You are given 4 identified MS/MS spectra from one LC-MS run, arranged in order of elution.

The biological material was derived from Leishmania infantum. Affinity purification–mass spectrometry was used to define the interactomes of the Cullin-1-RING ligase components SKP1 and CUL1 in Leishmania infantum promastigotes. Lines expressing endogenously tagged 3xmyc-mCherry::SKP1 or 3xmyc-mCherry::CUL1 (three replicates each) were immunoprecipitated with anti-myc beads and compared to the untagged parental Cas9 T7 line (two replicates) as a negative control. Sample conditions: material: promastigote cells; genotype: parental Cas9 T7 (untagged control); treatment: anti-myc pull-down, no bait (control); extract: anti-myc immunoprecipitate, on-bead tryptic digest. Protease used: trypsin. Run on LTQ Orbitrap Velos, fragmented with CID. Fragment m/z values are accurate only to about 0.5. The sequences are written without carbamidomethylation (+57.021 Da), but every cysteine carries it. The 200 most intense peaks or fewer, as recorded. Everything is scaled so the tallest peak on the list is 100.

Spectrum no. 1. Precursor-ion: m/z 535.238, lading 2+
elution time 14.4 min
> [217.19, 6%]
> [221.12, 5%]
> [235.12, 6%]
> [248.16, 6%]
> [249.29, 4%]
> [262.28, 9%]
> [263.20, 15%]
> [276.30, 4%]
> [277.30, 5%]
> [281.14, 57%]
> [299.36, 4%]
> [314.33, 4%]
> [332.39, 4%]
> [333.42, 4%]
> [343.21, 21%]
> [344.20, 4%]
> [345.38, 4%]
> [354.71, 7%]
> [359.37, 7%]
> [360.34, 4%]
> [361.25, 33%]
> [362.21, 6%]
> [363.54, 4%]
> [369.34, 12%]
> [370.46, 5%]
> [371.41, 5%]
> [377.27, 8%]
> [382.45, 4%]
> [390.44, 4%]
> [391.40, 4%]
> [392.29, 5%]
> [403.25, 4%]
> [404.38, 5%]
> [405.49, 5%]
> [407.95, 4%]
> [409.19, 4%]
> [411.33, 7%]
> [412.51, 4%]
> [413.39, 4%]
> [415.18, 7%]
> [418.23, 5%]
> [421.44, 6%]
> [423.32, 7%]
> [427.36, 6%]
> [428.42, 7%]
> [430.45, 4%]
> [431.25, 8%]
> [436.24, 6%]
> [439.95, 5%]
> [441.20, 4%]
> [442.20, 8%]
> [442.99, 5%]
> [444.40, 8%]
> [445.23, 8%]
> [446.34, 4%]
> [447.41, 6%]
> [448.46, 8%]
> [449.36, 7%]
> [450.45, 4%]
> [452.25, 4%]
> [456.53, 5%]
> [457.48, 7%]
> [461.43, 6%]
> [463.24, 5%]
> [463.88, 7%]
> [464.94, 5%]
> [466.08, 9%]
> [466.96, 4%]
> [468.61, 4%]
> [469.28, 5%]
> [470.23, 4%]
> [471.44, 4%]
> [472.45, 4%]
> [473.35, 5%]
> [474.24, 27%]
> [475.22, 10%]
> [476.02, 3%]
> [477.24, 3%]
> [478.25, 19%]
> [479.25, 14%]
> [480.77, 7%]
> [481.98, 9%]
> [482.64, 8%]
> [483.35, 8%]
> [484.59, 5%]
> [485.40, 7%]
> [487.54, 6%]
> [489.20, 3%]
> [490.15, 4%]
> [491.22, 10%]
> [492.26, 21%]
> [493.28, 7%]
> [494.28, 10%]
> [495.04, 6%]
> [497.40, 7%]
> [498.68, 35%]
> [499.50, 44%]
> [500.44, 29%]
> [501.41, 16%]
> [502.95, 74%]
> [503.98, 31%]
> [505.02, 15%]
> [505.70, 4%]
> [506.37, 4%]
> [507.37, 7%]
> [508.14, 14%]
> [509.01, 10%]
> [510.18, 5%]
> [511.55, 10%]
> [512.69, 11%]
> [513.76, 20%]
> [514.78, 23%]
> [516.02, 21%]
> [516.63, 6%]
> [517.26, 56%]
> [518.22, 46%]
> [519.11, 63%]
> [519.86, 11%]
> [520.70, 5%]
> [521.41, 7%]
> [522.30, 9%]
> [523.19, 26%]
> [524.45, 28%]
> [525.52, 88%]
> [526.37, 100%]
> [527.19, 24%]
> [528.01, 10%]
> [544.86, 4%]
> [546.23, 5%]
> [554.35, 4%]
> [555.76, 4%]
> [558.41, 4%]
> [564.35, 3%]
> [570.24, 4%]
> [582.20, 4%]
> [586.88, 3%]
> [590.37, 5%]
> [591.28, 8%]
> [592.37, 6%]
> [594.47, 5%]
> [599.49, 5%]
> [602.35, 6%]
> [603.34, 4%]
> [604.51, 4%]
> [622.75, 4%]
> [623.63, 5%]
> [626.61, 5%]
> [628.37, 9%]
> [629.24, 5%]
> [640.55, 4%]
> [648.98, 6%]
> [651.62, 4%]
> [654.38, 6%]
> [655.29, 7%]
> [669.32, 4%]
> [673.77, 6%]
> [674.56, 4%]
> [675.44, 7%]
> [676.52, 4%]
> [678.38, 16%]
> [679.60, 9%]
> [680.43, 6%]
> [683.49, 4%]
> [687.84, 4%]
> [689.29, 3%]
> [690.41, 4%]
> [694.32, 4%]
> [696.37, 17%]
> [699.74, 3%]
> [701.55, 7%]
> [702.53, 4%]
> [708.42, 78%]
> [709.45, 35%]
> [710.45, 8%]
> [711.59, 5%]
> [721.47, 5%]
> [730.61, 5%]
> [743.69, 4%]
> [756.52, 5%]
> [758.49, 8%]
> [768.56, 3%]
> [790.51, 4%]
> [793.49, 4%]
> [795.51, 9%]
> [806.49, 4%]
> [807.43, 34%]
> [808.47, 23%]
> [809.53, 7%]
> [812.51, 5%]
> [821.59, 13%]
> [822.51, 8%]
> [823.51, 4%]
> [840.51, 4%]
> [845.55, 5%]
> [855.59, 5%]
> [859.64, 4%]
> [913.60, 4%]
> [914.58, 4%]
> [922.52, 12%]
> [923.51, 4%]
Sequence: FDESLTDDK (confidence 0.90)
Theoretical neutral mass: 1068.4611 Da | Neutral mass: 1068.461 Da
Interpreted peaks: 262.28 y2 | 263.20 b2 | 377.27 y3 | 478.25 y4 | 526.37 p-H2O++ | 678.38 y6 | 807.43 y7 | 922.52 y8

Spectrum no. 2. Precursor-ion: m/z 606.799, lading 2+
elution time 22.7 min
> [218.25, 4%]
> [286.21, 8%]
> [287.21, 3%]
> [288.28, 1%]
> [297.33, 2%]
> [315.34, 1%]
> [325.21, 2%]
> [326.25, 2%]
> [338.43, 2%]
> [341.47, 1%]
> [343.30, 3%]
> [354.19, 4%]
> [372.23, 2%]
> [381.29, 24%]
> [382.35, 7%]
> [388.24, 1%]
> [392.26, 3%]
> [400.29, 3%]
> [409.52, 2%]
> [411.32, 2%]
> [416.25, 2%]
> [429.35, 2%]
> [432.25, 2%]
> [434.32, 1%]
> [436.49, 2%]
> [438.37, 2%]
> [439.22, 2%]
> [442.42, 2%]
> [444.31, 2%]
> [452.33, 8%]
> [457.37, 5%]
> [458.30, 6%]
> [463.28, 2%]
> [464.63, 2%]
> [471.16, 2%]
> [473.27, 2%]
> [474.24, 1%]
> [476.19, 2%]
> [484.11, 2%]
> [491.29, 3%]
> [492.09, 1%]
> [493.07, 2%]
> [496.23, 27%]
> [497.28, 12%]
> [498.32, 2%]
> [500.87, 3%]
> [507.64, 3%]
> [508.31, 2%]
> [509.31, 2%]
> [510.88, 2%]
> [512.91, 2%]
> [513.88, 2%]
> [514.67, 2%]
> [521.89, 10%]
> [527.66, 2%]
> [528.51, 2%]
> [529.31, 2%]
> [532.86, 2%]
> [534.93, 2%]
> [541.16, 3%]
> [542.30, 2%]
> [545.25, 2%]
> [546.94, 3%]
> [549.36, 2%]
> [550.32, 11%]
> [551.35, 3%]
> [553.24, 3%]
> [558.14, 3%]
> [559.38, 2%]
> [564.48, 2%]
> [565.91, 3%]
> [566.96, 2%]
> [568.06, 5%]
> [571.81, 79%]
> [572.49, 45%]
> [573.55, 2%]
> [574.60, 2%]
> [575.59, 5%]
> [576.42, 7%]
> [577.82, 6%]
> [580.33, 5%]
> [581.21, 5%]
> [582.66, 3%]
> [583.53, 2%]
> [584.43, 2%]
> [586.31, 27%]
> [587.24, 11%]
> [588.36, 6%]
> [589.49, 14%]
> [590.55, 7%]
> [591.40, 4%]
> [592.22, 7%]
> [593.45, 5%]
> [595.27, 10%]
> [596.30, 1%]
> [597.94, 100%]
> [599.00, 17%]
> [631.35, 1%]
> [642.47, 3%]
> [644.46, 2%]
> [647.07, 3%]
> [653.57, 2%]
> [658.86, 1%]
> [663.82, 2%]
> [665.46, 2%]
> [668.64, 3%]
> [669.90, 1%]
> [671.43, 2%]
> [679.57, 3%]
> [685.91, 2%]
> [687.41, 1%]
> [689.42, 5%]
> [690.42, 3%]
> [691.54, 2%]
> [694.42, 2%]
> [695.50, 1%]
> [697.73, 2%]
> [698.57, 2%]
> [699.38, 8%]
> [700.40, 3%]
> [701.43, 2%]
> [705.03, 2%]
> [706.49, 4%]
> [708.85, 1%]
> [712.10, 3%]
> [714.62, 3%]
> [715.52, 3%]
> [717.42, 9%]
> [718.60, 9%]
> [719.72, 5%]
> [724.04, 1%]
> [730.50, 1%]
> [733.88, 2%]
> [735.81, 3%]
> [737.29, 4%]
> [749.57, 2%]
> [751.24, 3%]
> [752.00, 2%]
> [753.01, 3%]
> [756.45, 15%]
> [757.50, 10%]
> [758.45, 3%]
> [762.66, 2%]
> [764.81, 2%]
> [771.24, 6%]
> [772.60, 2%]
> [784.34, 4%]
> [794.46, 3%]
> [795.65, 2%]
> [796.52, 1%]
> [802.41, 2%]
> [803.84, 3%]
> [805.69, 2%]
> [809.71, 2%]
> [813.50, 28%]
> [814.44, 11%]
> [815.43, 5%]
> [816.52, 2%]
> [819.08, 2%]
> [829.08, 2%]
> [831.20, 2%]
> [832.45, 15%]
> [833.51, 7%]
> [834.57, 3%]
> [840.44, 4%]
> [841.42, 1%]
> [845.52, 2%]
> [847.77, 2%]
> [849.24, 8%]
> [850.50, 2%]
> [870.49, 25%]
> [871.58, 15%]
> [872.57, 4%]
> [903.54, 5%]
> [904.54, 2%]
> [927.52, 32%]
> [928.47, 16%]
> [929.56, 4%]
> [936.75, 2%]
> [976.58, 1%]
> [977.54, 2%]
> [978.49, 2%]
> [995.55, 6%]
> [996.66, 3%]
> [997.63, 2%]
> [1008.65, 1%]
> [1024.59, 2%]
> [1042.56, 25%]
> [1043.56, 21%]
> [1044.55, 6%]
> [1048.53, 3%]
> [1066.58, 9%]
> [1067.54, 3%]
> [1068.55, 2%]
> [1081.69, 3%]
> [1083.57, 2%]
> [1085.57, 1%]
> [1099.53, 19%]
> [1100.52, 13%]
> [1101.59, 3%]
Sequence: LGDGGGFIDYAK (confidence 0.99)
Theoretical neutral mass: 1211.5823 Da | Neutral mass: 1211.583 Da
Interpreted peaks: 218.25 y2 | 286.21 b3 | 325.21 b4-H2O | 343.30 b4 | 372.23 a5 | 381.29 y3 | 400.29 b5 | 496.23 y4 | 521.89 y10++ | 550.32 y11++ | 586.31 b7-H2O | 587.24 b7-H2O iso1 | 597.94 p-H2O++ | 699.38 b8-H2O | 700.40 b8-H2O iso1 | 717.42 b8 | 756.45 y6 | 813.50 y7 | 832.45 b9 | 833.51 b9 iso1 | 870.49 y8 | 871.58 y8 iso1 | 927.52 y9 | 928.47 y9 iso1 | 977.54 b10-H2O | 995.55 b10 | 996.66 b10 iso1 | 1042.56 y10 | 1043.56 y10 iso1 | 1048.53 b11-H2O | 1066.58 b11 | 1067.54 b11 iso1 | 1099.53 y11 | 1100.52 y11 iso1

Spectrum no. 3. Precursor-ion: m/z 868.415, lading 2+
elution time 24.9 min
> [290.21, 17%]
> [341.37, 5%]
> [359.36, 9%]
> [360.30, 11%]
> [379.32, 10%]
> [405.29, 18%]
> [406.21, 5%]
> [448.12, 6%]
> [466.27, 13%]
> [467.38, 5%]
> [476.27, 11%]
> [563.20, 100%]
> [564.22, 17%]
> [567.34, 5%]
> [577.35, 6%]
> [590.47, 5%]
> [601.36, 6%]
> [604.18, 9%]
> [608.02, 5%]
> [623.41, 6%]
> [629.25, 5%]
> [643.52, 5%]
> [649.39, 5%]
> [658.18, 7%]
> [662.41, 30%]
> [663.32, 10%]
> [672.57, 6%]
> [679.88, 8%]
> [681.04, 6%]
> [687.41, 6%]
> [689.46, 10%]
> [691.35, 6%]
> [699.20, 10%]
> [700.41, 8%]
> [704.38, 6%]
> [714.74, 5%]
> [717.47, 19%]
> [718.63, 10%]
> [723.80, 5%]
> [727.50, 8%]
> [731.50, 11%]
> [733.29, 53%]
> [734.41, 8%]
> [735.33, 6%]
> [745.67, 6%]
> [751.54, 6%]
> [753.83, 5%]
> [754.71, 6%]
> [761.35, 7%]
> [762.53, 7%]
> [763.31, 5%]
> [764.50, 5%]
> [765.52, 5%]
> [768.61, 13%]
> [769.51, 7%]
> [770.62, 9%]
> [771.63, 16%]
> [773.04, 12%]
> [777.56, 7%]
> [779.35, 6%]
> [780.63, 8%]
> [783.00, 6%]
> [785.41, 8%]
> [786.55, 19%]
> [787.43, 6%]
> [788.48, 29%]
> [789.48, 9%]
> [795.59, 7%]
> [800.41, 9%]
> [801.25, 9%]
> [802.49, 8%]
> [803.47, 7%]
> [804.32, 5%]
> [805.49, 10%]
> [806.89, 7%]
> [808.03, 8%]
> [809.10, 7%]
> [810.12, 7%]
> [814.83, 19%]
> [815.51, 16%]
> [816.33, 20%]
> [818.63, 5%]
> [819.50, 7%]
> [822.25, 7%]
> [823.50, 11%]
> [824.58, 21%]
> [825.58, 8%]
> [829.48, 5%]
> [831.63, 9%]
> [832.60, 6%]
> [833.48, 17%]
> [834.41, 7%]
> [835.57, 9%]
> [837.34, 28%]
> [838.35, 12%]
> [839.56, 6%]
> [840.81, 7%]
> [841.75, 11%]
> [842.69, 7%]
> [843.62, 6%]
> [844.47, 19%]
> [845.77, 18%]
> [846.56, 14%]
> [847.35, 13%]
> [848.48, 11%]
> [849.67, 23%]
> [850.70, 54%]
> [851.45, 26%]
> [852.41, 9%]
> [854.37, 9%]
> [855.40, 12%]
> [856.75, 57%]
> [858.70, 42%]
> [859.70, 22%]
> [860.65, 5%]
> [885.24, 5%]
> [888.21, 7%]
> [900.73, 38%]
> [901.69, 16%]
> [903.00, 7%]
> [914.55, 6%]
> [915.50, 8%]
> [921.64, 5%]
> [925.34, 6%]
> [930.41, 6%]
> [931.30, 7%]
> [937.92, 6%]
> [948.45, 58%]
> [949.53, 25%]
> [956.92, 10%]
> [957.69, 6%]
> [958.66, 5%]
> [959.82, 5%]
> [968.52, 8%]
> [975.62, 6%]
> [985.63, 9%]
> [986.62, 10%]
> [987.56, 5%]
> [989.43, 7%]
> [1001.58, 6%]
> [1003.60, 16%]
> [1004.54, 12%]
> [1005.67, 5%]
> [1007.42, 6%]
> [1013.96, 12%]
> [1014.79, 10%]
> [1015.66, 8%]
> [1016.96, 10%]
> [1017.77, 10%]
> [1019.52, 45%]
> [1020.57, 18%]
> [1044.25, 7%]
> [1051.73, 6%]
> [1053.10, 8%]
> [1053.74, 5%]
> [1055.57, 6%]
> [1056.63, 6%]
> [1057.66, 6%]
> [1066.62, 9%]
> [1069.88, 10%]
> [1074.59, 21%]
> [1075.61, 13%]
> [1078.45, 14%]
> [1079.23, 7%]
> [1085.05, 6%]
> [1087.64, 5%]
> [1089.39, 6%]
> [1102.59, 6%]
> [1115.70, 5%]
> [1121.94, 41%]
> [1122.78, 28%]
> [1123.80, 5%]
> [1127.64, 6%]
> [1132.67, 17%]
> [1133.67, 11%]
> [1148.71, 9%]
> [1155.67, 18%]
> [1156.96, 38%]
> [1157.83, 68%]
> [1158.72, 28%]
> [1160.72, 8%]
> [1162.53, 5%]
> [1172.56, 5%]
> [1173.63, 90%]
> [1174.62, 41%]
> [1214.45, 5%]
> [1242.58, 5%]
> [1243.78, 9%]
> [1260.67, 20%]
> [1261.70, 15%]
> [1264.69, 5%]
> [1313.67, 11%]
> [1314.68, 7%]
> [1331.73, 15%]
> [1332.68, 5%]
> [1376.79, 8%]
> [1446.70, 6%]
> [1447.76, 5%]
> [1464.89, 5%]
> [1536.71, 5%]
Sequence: AQFEQLASQAVSADDR (confidence 0.99)
Theoretical neutral mass: 1734.8173 Da | Source protein: Hypothetical_protein_-_conserved (LINF_310040100, A0A6L0XLC9) | Neutral mass: 1734.815 Da
Interpreted peaks: 290.21 y2 | 405.29 y3 | 406.21 y3 iso1 | 476.27 y4 or b4 | 563.20 y5 | 564.22 y5 iso1 | 604.18 b5 | 662.41 y6 | 663.32 y6 iso1 | 689.46 a6 | 717.47 b6 | 718.63 b6 iso1 | 733.29 y7 | 734.41 y7 iso1 | 788.48 b7 | 789.48 b7 iso1 | 844.47 y8-NH3 | 948.45 y9 | 949.53 y9 iso1 | 1001.58 y10-H2O | 1003.60 b9 | 1004.54 b9 iso1 | 1019.52 y10 | 1020.57 y10 iso1 | 1074.59 b10 | 1075.61 b10 iso1 | 1132.67 y11 | 1133.67 y11 iso1 | 1155.67 b11-H2O | 1173.63 b11 | 1174.62 b11 iso1 | 1260.67 y12 or b12 | 1313.67 b13-H2O | 1331.73 b13 | 1332.68 b13 iso1 | 1446.70 b14 | 1447.76 b14 iso1 | 1536.71 y14

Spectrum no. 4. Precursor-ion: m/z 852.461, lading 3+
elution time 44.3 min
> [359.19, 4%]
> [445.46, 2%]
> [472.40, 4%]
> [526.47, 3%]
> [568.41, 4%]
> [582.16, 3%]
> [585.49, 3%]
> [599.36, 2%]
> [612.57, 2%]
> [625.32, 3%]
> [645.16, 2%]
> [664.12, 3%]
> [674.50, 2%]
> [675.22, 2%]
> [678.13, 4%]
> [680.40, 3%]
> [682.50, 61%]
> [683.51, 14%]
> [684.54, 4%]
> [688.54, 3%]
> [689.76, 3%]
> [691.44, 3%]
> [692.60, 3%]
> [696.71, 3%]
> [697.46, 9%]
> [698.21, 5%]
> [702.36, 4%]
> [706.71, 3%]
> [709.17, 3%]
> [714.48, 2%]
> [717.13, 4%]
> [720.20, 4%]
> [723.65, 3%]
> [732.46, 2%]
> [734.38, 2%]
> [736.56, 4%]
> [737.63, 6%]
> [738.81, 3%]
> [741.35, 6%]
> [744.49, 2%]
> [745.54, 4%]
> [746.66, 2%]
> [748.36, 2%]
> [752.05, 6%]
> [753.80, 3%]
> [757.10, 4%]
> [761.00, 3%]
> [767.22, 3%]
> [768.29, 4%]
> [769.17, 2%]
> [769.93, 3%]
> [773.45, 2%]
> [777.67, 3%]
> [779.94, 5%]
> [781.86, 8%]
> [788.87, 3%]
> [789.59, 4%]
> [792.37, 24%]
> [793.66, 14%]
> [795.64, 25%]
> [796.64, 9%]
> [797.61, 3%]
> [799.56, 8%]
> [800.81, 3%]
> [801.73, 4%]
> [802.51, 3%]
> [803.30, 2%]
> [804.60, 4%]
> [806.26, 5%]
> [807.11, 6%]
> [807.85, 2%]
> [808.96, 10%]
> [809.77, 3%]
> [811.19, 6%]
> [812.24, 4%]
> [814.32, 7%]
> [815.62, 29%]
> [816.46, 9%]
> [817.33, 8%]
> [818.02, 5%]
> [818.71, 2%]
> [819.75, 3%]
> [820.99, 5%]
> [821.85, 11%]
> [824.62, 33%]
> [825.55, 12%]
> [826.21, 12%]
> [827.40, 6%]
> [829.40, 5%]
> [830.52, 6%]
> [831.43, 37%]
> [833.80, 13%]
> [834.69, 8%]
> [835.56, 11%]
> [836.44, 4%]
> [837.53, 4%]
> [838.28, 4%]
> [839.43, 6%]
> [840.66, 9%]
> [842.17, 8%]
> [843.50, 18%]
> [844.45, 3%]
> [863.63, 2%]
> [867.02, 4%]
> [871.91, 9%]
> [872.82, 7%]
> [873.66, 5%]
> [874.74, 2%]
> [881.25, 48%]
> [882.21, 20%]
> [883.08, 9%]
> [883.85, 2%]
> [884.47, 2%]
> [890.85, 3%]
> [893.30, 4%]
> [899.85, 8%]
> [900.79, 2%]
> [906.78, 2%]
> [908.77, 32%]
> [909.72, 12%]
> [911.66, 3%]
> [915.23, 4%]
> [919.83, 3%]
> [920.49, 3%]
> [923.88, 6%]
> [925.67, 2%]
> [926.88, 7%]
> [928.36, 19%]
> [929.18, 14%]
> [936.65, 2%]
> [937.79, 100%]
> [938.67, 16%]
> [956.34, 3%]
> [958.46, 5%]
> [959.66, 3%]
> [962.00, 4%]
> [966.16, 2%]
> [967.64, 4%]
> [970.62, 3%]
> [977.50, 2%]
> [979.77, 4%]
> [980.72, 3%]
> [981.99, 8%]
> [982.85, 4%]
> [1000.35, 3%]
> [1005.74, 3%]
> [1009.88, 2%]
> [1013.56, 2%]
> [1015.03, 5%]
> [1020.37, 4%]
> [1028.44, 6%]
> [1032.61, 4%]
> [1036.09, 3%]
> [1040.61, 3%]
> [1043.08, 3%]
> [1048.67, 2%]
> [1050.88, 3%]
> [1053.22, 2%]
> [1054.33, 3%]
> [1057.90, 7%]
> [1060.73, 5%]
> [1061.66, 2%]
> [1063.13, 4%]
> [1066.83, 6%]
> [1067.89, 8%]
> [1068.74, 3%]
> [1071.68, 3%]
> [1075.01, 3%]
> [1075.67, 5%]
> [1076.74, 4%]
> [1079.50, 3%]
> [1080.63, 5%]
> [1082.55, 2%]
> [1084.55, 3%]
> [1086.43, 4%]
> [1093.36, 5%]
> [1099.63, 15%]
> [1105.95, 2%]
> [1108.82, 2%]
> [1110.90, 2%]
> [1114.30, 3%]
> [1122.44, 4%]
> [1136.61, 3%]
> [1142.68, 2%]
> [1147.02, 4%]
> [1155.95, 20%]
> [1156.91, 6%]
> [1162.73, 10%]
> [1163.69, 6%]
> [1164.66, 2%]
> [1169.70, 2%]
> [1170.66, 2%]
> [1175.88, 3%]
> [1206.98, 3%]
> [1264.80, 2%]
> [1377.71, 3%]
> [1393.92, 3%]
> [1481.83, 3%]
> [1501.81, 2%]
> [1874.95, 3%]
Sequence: HLYASGYPWSPTESALIPLILAR (confidence 0.99)
Theoretical neutral mass: 2554.3584 Da | Neutral mass: 2554.361 Da
Interpreted peaks: 472.40 y4 | 585.49 y5 | 682.50 y6 | 683.51 y6 iso1 | 697.46 y13++ | 792.37 b7 | 795.64 y7 | 796.64 y7 iso1 | 815.62 b15-H2O++ | 824.62 b15++ | 871.91 b16-H2O++ | 881.25 b16++ | 908.77 y8 | 909.72 y8 iso1 | 937.79 b17++ | 979.77 y9 | 980.72 y9 iso1 | 1066.83 y10 | 1075.67 b9 | 1076.74 b9 iso1 | 1155.95 b21++ | 1162.73 b10 | 1163.69 b10 iso1 | 1393.92 y13